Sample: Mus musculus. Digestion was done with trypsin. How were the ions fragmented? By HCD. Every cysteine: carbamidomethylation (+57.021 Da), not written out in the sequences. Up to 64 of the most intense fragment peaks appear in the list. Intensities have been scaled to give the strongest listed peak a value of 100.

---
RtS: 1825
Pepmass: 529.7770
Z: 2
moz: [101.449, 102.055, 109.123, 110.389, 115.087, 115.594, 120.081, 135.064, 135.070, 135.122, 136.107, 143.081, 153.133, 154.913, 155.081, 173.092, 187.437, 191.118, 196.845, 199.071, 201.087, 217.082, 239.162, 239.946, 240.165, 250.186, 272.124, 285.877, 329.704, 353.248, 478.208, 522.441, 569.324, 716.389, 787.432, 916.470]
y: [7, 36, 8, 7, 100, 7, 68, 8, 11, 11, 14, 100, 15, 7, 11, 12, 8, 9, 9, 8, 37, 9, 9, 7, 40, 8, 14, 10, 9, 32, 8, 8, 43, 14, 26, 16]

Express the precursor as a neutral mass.
Result 1057.539 Da; calc: (m/z − 1.00728) × 2.

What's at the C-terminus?
Lysine, symbol K.

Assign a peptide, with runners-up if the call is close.
AAEAFSELSK[Label:13C(6)] (99%)

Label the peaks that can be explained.
143.081: b2
115.087: a2
120.081: imm. F
569.324: y5
240.165: y2
201.087: AE internal
102.055: imm. E
353.248: y3
787.432: y7
916.470: y8
153.133: y1
136.107: y1-NH3
716.389: y6
272.124: b3
173.092: AE-CO internal
135.122: y1-H2O
217.082: SE internal
199.071: SE-H2O internal